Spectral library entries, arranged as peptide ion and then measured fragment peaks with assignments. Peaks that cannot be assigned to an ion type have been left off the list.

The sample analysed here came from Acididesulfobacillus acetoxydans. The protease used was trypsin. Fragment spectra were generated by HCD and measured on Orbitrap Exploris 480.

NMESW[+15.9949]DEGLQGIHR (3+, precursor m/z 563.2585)
```
101.071		0.50 "Imm-Q"
102.056		0.35 "Imm-E"
104.054		0.42 "Imm-M"
110.072		0.67 "Imm-H"
175.120		0.69 "y1"
218.098		0.68 "a2"
246.093		0.44 "b2"
312.179		0.59 "y2"
482.287		1.00 "y4"
512.770		0.40 "y9^2+"
610.347		0.94 "y5"
613.801		0.32 "y10^2+"
657.320		0.56 "y11^2+"
712.835		0.34 "y12-H2O^2+"
721.843		0.33 "y12^2+"
780.447		0.88 "y7"
909.490		0.42 "y8"
1024.523		0.75 "y9"
```
Reliability: confident, 98%